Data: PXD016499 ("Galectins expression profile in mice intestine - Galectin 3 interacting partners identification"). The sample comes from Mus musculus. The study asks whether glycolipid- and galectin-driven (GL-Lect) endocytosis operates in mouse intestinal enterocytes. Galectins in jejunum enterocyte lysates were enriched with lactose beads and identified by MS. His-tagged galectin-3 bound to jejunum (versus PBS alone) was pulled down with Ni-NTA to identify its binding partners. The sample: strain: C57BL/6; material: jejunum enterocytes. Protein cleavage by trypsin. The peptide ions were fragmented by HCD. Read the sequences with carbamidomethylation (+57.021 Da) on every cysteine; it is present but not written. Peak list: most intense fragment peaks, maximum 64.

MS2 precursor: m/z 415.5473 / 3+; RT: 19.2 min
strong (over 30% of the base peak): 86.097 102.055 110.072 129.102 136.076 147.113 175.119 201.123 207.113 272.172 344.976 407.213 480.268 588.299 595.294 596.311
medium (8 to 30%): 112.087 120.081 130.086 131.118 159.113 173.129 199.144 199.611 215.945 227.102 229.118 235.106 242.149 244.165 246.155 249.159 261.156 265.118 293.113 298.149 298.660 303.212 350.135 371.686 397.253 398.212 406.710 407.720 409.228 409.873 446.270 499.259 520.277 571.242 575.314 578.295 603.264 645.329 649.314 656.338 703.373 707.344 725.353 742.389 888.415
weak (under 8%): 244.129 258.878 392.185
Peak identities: y1 = 147.113; y3 = 261.156; y4 = 398.212; y4++ = 199.611; y5 = 499.259; y6 = 596.311; y6++ = 298.660; y7 = 725.353; y8 = 888.415; b2 = 244.129; b4 = 520.277; b5 = 649.314; y1-H2O = 129.102; y1-NH3 = 130.086; y6-H2O = 578.295; y7-H2O = 707.344; b2-NH3 = 227.102; precursor-NH3+++ = 409.873; immonium L/I = 86.097; immonium E = 102.055; immonium H = 110.072; immonium Y = 136.076
Suggested sequence: KDLYEPTHGGK (high)
Theoretical neutral mass: 1243.6197 Da; Matched intensity: 39%; Bond coverage: 8 of 10; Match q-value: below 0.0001; Residues the ladder does not order: K1-D2
Likely interfering peptide: SFDAHPR (2+), giving y1 = 175.119; b2 = 235.106; y2 = 272.172; b3 = 350.135; y3 = 409.228; y4 = 480.268; y5 = 595.294